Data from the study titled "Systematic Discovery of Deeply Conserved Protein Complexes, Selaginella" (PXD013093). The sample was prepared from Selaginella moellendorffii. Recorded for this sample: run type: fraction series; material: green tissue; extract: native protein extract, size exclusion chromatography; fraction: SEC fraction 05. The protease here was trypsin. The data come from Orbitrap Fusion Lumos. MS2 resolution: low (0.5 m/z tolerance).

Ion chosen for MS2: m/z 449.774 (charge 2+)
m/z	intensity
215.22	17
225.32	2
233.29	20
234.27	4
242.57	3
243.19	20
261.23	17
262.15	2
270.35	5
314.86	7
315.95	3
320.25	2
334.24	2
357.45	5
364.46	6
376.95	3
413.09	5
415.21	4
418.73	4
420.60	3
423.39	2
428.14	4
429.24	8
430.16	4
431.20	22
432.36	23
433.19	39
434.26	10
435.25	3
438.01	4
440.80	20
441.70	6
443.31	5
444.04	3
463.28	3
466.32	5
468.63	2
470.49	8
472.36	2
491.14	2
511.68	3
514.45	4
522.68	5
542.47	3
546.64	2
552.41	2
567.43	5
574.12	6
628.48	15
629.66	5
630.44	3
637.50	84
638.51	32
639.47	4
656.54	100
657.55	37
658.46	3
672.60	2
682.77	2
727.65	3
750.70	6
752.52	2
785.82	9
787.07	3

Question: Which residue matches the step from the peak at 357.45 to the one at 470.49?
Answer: Gap: 113.04 | Match: leucine or isoleucine (L/I) | Residue mass: 113.08

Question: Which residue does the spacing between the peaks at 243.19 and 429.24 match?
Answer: Delta = 186.05; match: tryptophan (W) (residue mass 186.08).

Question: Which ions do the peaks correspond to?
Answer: 357.45: y(3); 470.49: y(4); 656.54: y(5); 785.82: y(6); 243.19: b(2); 429.24: b(3); 542.47: b(4); 752.52: b(6); 225.32: b(2)-H2O; 215.22: a(2); 440.80: precursor-H2O²⁺; 657.55: y(5) iso1

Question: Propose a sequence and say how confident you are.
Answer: LEWIPIK, very high